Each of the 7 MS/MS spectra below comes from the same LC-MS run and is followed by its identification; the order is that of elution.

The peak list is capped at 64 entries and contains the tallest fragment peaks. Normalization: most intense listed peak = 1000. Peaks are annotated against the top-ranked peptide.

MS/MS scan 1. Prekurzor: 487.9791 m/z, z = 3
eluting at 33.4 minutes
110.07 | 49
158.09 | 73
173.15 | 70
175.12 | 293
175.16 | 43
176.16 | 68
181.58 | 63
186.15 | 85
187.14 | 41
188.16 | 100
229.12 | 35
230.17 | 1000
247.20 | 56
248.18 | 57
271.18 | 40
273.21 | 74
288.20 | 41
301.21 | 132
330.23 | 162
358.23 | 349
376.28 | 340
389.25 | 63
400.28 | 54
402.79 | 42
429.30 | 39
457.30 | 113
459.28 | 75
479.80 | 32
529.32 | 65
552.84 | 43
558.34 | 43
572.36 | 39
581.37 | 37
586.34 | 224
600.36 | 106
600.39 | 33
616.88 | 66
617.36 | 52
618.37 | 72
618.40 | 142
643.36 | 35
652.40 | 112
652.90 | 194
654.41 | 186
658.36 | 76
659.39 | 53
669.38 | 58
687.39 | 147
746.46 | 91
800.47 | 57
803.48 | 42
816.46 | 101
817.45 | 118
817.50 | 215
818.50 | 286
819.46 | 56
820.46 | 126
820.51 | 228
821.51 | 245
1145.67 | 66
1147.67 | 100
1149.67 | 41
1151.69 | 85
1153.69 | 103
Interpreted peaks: 230.17 [intact tag]; 273.21 [a1]; 301.21 [b1]; 376.28 [y1]; 400.28 [b2]; 402.79 [y3²⁺]; 529.32 [b3]; 572.36 [y6-H2O²⁺]; 581.37 [y6²⁺]; 658.36 [b4]
Putative IDs: {"[TMT6plex]-AVEEAK[TMT6plex]K[TMT6plex]": "90%"}
Modified residues: a TMT 6/10/11-plex tag on the N-terminus, a TMT 6/10/11-plex tag on K6 and a TMT 6/10/11-plex tag on K7 | Formula: C57[13C]12H119N12[15N]3O18 | Mass error: -1.1 ppm | Source protein: Alpha-aminoadipic semialdehyde dehydrogenase (Aldh7a1, Q9DBF1) | Residues: 384-390

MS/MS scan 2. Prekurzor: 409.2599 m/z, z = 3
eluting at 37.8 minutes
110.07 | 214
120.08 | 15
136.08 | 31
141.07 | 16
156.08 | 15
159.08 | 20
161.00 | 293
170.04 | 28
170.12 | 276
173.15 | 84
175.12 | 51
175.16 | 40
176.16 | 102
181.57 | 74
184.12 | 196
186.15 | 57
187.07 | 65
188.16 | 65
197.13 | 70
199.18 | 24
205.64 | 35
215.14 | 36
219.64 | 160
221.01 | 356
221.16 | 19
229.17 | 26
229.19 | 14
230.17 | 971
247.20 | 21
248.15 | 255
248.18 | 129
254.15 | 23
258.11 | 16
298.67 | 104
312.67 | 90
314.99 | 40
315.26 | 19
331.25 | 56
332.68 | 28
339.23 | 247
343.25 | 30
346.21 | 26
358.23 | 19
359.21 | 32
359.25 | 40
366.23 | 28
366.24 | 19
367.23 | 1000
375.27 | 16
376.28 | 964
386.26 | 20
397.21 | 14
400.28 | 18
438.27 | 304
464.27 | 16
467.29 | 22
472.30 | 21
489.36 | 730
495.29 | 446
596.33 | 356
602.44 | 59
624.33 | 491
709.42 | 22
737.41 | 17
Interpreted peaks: 110.07 [H immonium]; 159.08 [int(GE-CO)]; 184.12 [b1²⁺]; 187.07 [int(GE)]; 219.64 [b2²⁺]; 230.17 [intact tag]; 248.15 [b3²⁺]; 258.11 [int(AGE)]; 312.67 [b4²⁺]; 339.23 [a1]; 359.25 [y1-NH3]; 366.24 [y4²⁺]; 367.23 [b1]; 376.28 [y1]; 438.27 [b2]; 467.29 [a3]; 489.36 [y2]; 495.29 [b3]; 596.33 [a4]; 602.44 [y3]; 624.33 [b4]; 709.42 [a5]; 737.41 [b5]
Putative IDs: {"[TMT6plex]-HAGEILK[TMT6plex]": "99%"}
Modified residues: a TMT 6/10/11-plex tag on the N-terminus and a TMT 6/10/11-plex tag on K7 | Formula: C50[13C]8H98N12[15N]2O14 | Mass error: -1.4 ppm | Source protein: SLIT and NTRK-like protein 2 (Slitrk2, Q810C0) | Residues: 565-571

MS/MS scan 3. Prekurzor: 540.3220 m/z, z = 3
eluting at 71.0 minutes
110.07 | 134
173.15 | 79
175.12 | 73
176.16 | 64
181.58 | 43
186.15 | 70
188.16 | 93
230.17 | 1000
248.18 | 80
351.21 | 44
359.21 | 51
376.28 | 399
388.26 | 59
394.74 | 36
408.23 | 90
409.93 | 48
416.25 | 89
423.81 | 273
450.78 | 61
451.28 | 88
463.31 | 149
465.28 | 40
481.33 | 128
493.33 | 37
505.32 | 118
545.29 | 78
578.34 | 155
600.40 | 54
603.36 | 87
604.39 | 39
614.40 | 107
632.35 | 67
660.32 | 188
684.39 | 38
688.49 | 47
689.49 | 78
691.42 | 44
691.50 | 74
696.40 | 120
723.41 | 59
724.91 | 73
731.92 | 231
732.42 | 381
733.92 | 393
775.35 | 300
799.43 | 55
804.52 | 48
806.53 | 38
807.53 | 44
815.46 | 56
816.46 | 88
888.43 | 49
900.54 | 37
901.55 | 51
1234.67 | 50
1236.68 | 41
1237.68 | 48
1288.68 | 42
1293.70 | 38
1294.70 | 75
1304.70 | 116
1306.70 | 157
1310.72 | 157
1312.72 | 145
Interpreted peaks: 230.17 [intact tag]; 351.21 [b4²⁺]; 376.28 [y1]; 408.23 [b5²⁺]; 463.31 [y2]; 578.34 [y3]; 684.39 [b4-NH3]; 691.42 [y4]; 815.46 [b5]; 900.54 [y6-H2O]
Putative IDs: {"[TMT6plex]-RSVENLLDSK[TMT6plex]": "99%"}
Modified residues: a TMT 6/10/11-plex tag on the N-terminus and a TMT 6/10/11-plex tag on K10 | Formula: C64[13C]8H125N17[15N]2O22 | Mass error: -0.9 ppm | Source protein: Ubiquitin carboxyl-terminal hydrolase 8 (Usp8, Q80U87) | Residues: 152-161

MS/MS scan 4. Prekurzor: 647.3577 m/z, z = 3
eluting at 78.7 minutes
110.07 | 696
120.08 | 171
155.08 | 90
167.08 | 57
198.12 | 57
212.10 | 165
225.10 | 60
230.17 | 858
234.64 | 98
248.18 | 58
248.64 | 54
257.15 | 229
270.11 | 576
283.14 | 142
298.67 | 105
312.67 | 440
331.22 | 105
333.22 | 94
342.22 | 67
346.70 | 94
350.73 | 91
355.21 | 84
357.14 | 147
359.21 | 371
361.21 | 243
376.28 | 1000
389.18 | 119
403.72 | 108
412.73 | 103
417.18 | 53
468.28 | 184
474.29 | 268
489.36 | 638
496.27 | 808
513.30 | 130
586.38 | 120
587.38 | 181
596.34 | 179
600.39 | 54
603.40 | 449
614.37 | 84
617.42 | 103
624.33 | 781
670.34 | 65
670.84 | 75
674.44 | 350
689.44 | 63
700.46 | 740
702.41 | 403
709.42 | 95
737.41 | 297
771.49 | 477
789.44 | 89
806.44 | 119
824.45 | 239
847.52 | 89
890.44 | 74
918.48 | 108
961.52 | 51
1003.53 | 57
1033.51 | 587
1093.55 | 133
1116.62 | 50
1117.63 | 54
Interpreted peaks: 110.07 [H immonium]; 120.08 [F immonium]; 155.08 [int(PG)]; 212.10 [int(PN)]; 230.17 [intact tag]; 248.64 [b2²⁺]; 270.11 [int(PGD)]; 312.67 [b3²⁺]; 331.22 [a1]; 342.22 [y4-NH3²⁺]; 350.73 [y4²⁺]; 357.14 [int(SPGD)]; 359.21 [b1]; 376.28 [y1]; 403.72 [b5-H2O²⁺]; 412.73 [b5²⁺]; 417.18 [int(PGDF)]; 468.28 [a2]; 489.36 [y2]; 496.27 [b2]; 586.38 [y3-NH3]; 596.34 [a3]; 603.40 [y3]; 624.33 [b3]; 700.46 [y4]; 709.42 [a4]; 737.41 [b4]; 806.44 [b5-H2O]; 824.45 [b5]; 847.52 [y5]; 1093.55 [b8]; 1116.62 [y8]; 1117.63 [y8+i]
Putative IDs: {"[TMT6plex]-EHQISPGDFPNLK[TMT6plex]": "99%"}
Modified residues: a TMT 6/10/11-plex tag on the N-terminus and a TMT 6/10/11-plex tag on K13 | Formula: C82[13C]8H140N20[15N]2O25 | Mass error: -2.9 ppm | Source protein: EH domain-containing protein 3 (Ehd3, Q9QXY6) | Residues: 345-357

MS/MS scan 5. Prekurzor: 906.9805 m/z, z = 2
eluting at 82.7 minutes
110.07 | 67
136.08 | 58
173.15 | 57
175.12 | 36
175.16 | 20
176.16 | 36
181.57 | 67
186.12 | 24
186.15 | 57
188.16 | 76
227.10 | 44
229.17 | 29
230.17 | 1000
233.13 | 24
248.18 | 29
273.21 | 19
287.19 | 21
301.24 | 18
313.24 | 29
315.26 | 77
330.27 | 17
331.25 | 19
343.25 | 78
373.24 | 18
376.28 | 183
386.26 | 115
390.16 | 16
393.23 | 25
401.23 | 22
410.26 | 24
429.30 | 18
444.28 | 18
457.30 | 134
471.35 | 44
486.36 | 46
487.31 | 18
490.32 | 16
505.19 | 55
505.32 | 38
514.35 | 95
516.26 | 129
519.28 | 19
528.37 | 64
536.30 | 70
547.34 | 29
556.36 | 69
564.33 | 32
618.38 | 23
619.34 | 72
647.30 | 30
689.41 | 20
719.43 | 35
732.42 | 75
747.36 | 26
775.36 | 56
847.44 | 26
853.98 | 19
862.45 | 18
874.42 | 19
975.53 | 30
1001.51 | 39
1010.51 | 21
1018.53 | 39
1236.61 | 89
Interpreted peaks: 136.08 [Y immonium]; 230.17 [intact tag]; 287.19 [b1]; 373.24 [a2]; 376.28 [y1]; 401.23 [b2]; 487.31 [y2-H2O]; 505.32 [y2]; 516.26 [b3]; 647.30 [b4]; 747.36 [a5]; 775.36 [b5]; 874.42 [b6]
Putative IDs: {"[TMT6plex]-GNDMQVGTYIEK[TMT6plex]": "99%"}
Modified residues: a TMT 6/10/11-plex tag on the N-terminus and a TMT 6/10/11-plex tag on K12 | Formula: C73[13C]8H131N17[15N]2O25S | Mass error: -1.6 ppm | Source protein: NADH-ubiquinone oxidoreductase 75 kDa subunit, mitochondrial (Ndufs1, Q91VD9) | Residues: 201-212
Probable second peptide in the scan: [TMT6plex]-INVYYNEAAGNK[TMT6plex], 2+, precursor 907.49. Ions: 457.30 [b2]; 490.32 [y2]; 547.34 [y3]; 556.36 [b3]; 618.38 [y4]; 689.41 [y5]; 719.43 [b4]

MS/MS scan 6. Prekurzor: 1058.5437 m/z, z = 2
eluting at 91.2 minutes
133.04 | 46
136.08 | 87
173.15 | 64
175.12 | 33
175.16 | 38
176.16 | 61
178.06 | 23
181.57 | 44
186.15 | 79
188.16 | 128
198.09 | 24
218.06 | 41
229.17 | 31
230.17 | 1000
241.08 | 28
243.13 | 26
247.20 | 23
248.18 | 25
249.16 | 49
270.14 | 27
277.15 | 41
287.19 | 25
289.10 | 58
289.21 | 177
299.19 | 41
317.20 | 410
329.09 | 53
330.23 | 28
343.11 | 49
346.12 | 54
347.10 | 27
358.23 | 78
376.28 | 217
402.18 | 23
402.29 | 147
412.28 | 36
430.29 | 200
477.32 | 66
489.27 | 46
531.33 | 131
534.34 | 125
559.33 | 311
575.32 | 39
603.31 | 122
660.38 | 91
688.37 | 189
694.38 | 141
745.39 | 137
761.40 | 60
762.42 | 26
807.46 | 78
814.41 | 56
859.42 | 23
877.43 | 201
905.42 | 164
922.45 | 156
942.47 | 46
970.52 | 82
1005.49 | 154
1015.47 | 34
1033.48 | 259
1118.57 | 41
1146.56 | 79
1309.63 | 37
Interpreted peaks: 133.04 [C(cam) immonium]; 136.08 [Y immonium]; 218.06 [int(GC[Carbamidomethyl])]; 230.17 [intact tag]; 243.13 [int(LE)]; 249.16 [int(IY-CO)]; 277.15 [int(IY)]; 289.10 [int(C[Carbamidomethyl]Q)]; 289.21 [a1]; 317.20 [b1]; 329.09 [int(EGC[Carbamidomethyl]-H2O)]; 346.12 [int(GC[Carbamidomethyl]Q)]; 347.10 [int(EGC[Carbamidomethyl])]; 376.28 [y1]; 402.18 [int(C[Carbamidomethyl]QI)]; 402.29 [a2]; 412.28 [b2-H2O]; 430.29 [b2]; 477.32 [y2]; 531.33 [a3]; 534.34 [y3]; 559.33 [b3]; 660.38 [a4]; 688.37 [b4]; 694.38 [y4]; 745.39 [b5]; 807.46 [y5]; 877.43 [a6]; 905.42 [b6]; 970.52 [y6]; 1005.49 [a7]; 1015.47 [b7-H2O]; 1033.48 [b7]; 1118.57 [a8]; 1146.56 [b8]; 1309.63 [b9]
Putative IDs: {"[TMT6plex]-SLEEGC[Carbamidomethyl]QIYLC[Carbamidomethyl]GTK[TMT6plex]": "99%"}
Modified residues: a TMT 6/10/11-plex tag on the N-terminus, carbamidomethylation on C6, carbamidomethylation on C11 and a TMT 6/10/11-plex tag on K14 | Formula: C85[13C]8H152N20[15N]2O29S2 | Mass error: -0.8 ppm | Source protein: Ras-related protein Rab-24 (Rab24, P35290) | Residues: 108-121

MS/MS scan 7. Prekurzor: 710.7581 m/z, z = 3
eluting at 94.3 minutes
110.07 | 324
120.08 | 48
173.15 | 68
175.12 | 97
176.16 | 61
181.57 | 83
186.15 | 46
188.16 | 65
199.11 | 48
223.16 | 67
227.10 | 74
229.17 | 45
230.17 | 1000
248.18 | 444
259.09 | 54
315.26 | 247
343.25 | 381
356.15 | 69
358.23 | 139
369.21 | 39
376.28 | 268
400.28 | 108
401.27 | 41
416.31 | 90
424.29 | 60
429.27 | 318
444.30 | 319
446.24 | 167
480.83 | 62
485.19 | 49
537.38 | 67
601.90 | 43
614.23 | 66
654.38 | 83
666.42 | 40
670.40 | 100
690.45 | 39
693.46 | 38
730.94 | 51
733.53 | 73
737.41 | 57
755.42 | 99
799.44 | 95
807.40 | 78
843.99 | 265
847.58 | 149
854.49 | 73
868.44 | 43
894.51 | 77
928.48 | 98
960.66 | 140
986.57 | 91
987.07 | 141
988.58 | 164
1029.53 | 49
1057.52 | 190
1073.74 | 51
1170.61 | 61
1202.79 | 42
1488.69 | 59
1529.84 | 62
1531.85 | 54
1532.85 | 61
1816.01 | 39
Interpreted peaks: 230.17 [intact tag]; 315.26 [a1]; 343.25 [b1]; 356.15 [int(PEE)]; 376.28 [y1]; 416.31 [a2]; 424.29 [y3²⁺]; 444.30 [b2]; 480.83 [y4²⁺]; 485.19 [int(PEEE)]; 537.38 [y5²⁺]; 601.90 [y6²⁺]; 614.23 [int(PEEEE)]; 666.42 [y7²⁺]; 670.40 [b4]; 730.94 [y8²⁺]; 733.53 [y2]; 799.44 [b5]; 843.99 [y10²⁺]; 847.58 [y3]; 894.51 [y11²⁺]; 928.48 [b6]; 960.66 [y4]; 1029.53 [a7]; 1057.52 [b7]; 1073.74 [y5]; 1170.61 [b8]; 1202.79 [y6]
Putative IDs: {"[TMT6plex]-LTPEEEEILNK[TMT6plex]K[TMT6plex]": "99%"}
Modified residues: a TMT 6/10/11-plex tag on the N-terminus, a TMT 6/10/11-plex tag on K11 and a TMT 6/10/11-plex tag on K12 | Formula: C87[13C]12H167N18[15N]3O29 | Mass error: -1.3 ppm | Source protein: Small ribosomal subunit protein eS8 (Rps8, P62242) | Residues: 129-140

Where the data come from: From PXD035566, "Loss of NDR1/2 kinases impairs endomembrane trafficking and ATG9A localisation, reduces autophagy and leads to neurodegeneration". The sample under study is from Mus musculus. The sample: strain: C57BL/6J background; material: hippocampus; time: postnatal day 20; extract: total proteome (phospho-enrichment flow-through), high-pH reversed-phase fraction; tmt mix: 5 control and 5 Ndr1/2 double knockout hippocampi; fraction: high-pH fraction 4. Protein digestion was performed with trypsin. Fragmentation was carried out by HCD, with Orbitrap Eclipse as the instrument.